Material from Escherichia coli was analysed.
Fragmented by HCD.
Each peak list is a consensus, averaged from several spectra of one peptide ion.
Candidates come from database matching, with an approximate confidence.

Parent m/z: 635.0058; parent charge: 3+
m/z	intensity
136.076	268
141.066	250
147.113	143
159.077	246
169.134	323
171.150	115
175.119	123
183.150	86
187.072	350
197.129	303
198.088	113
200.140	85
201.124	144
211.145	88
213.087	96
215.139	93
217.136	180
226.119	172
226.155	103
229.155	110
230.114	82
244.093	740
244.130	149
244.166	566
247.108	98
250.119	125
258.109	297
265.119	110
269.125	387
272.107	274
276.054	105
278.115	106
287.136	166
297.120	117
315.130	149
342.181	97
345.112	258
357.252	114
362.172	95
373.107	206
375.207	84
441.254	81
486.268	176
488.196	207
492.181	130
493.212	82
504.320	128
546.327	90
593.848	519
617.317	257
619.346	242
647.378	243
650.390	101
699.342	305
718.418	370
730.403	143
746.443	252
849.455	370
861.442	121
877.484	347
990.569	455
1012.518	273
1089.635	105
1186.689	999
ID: ADGAMSALPVLMVTAEAKK, probability 99%
Modified residues: none | Calculated monoisotopic mass: 1901.9955 Da | Bond coverage: 12 of 18 | Organism: Escherichia coli
Labelled peaks: 147.11 [y1 +K] | 546.33 [y5] | 647.38 [y6 +T] | 746.44 [y7 +V] | 877.48 [y8 +M] | 990.57 [y9 +L] | 1089.64 [y10 +V] | 1186.69 [y11 +P] | 593.85 [y11^2+] | 650.39 [y12^2+ +L] | 187.07 [b2 +AD] | 244.09 [b3 +G] | 315.13 [b4 +A] | 297.12 [b4-18] | 159.08 [a2] | 287.14 [a4] | 441.25 [internal-PVLM]